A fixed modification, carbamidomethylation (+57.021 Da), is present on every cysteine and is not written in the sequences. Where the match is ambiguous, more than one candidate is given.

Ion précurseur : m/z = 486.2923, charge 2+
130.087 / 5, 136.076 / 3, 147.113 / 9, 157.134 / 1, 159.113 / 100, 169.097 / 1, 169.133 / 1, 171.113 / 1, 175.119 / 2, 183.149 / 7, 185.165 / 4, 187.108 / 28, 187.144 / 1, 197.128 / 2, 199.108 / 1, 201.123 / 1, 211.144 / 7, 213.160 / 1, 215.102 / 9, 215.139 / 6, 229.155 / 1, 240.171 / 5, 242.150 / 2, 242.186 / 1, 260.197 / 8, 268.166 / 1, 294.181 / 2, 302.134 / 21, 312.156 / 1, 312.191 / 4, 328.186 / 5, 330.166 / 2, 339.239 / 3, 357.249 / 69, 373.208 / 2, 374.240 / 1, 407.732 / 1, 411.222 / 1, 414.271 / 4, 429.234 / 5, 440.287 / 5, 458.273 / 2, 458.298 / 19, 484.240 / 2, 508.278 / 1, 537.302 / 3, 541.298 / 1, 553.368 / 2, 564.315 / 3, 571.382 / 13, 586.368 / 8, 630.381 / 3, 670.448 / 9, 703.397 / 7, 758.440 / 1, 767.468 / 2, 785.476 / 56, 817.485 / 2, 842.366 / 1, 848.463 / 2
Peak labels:
147.113 y1 +K
260.197 y2 +L
357.249 y3 +P
458.298 y4 +T
571.382 y5 +I
670.448 y6 +V
785.476 y7 +D
187.108 b2 +SV
302.134 b3 +D
130.087 y1-NH3
242.186 y2-H2O
339.239 y3-H2O
440.287 y4-H2O
553.368 y5-H2O
767.468 y7-H2O
169.097 b2-H2O
159.113 a2
171.113 int(TP-CO)
183.149 int(PL-CO)
185.165 int(VI-CO)
187.144 int(IT-CO)
197.128 int(IT-H2O)
199.108 int(TP)
211.144 int(PL)
213.160 int(VI)
215.102 int(VD)
215.139 int(IT)
294.181 int(ITP-H2O)
312.191 int(ITP)
328.186 int(DVI)
429.234 int(DVIT)
Likeliest peptide: SVDVITPLK - confident, 99%
Modified residues: none
Molecular formula: C44H78N10O14
Calculated mass: 970.5699 Da
Bond coverage: 7 of 8
Measured neutral mass: 970.570 Da
Peptide ends: one end was not made by the enzyme
Stretches of unproven order: S1-V2

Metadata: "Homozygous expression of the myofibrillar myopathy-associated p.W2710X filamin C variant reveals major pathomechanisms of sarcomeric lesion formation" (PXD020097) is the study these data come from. The analysed material came from Mus musculus. Laser microdissection of type I and II soleus fiber sarcoplasm; formic acid lysis, reduction/alkylation, tryptic digestion; ~200 ng peptides on UltiMate 3000 nano LC coupled to Q Exactive, label-free DDA; Mascot search, spectral counting. The sample: material: soleus muscle fiber sarcoplasm, laser-microdissected; extract: tryptic digest. enzyme=trypsin. Tandem mass spectra were obtained on Q Exactive.